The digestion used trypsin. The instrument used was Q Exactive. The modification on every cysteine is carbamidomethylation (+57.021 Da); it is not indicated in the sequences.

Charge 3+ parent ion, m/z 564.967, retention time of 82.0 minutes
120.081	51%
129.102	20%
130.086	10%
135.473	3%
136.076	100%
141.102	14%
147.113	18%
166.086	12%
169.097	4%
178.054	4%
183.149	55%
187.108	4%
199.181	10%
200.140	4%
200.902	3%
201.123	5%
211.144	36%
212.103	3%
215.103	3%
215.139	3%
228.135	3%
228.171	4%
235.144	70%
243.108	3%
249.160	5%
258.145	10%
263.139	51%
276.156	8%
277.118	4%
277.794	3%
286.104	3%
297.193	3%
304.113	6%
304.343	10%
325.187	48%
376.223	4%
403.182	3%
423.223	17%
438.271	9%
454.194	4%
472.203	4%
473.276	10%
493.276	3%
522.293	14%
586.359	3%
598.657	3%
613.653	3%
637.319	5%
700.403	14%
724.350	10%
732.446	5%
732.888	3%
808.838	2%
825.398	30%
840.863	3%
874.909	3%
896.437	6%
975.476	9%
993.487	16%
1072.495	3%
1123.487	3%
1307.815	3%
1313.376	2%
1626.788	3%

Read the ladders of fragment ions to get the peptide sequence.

The neutral mass calculated from the precursor m/z 564.967 and charge 3+ is 1691.879 Da.

The y ions, taken from the C-terminus, build up from water plus a proton (19.018):
y1 147.113: +128.095 = K
y2 276.156: +129.043 = E
y3 423.223: +147.067 = F
y4 522.293: +99.070 = V
y5 637.319: +115.026 = D
y6 724.350: +87.031 = S
y7 825.398: +101.048 = T
y8 896.437: +71.039 = A
y9 993.487: +97.050 = P
From the final y ion to the full peptide (MH+): 699.40 = an unread stretch

For the b series, read from the N-terminus and start from a proton (1.007):
b2 263.139: +262.132 = a gap consistent with V + Y
b3 376.223: +113.084 = L/I
b4 473.276: +97.053 = P
b5 586.359: +113.083 = L/I
b6 700.403: +114.044 = N

Result: (262.132 Da)LPLNPATSDVFEK, incomplete where a mass is shown. Leu and Ile weigh the same, so both are written L.

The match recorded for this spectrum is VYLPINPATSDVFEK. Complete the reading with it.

VY weighs 262.132, for the gap of 262.132.
Total: 1691.877 Da calculated, 1691.879 Da from the precursor.

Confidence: very strong
Fragment annotation:
- 120.081: immonium F
- 129.102: y1-18
- 130.086: y1-17
- 136.076: immonium Y
- 141.102: int(PA-28)
- 147.113: y1
- 169.097: int(PA)
- 183.149: int(LP-28)
- 187.108: int(DV-28)
- 200.140: int(IN-28)
- 211.144: int(LP)
- 212.103: int(NP)
- 215.103: int(DV)
- 228.135: int(IN)
- 235.144: a2
- 258.145: y2-18
- 263.139: b2
- 276.156: y2
- 277.118: int(FE)
- 286.104: int(TSD-18)
- 304.113: int(TSD)
- 325.187: int(PIN)
- 376.223: b3
- 403.182: int(TSDV)
- 423.223: y3
- 438.271: int(LPIN)
- 472.203: int(PATSD)
- 473.276: b4
- 493.276: int(PINPA)
- 522.293: y4
- 586.359: b5
- 637.319: y5
- 700.403: b6
- 724.350: y6
- 825.398: y7
- 896.437: y8
- 975.476: y9-18
- 993.487: y9